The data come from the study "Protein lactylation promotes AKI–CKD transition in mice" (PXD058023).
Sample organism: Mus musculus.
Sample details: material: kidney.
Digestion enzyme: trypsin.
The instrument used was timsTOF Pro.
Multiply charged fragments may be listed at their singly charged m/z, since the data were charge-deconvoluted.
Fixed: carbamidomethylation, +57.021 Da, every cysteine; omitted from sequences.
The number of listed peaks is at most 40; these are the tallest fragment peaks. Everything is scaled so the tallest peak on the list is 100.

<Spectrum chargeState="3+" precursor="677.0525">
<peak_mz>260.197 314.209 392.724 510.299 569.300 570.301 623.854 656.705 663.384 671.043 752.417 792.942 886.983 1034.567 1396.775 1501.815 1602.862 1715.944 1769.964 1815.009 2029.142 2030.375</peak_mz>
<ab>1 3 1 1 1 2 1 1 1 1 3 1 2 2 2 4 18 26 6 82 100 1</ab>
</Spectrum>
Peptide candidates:
  TIVITSHPGQIVK[+86.0368]HGDIK, 85%
Formula: C91H153N25O27; Share of listed intensity explained: 96%; Cleavages seen: 9 of 17; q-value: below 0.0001; Protein's organism: Mus musculus; Observed mass: 2028.136 Da
Peaks accounted for: 260.197 y2, 314.209 b3, 569.300 y5, 623.854 b12(2+), 671.043 prec-H2O(3+), 752.417 b7, 792.942 y14-H2O(2+), 1034.567 b10, 1396.775 y12-H2O, 1501.815 y13, 1602.862 y14, 1715.944 y15, 1769.964 b16, 1815.009 y16, 2029.142 prec